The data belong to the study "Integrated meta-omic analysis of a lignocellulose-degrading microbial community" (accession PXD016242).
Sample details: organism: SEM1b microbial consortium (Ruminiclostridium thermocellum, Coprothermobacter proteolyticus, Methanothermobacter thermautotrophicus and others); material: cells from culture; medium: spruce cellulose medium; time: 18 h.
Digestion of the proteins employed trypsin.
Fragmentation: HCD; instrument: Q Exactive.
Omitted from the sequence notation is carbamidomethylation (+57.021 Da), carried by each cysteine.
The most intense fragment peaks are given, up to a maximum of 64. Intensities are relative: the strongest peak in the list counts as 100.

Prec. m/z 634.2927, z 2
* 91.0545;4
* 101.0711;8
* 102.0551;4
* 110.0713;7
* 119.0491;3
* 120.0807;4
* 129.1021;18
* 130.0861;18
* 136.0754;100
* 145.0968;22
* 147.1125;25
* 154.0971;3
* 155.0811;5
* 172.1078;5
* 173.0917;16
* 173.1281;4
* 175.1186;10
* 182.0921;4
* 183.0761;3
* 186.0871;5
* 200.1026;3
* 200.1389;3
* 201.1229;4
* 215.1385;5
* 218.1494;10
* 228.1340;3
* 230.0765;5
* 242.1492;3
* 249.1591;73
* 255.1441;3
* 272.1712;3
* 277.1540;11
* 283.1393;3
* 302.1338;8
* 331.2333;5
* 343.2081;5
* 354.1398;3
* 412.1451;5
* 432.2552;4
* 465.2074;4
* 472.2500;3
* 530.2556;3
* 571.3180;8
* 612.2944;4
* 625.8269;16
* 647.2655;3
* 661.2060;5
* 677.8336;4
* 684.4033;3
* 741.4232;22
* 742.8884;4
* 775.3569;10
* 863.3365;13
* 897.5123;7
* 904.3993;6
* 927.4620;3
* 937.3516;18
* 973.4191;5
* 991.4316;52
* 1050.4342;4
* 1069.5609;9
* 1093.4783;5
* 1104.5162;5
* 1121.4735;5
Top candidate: YISEYGSDLAK with a sodium ion in place of a proton (+21.982 Da); the site is not settled, 90%
Peak assignments: 102.0551 [E immonium], 129.1021 [y(1)-H2O], 130.0861 [y(1)-NH3], 136.0754 [Y immonium], 147.1125 [y(1)], 200.1389 [y(2)-H2O], 201.1229 [y(2)-NH3], 218.1494 [y(2)], 249.1591 [a(2)], 277.1540 [b(2)], 331.2333 [y(3)], 612.2944 [y(6)], 775.3569 [y(7)], 904.3993 [y(8)], 937.3516 [b(8)], 973.4191 [y(9)-H2O], 991.4316 [y(9)], 1050.4342 [b(9)], 1093.4783 [a(10)], 1104.5162 [y(10)], 1121.4735 [b(10)]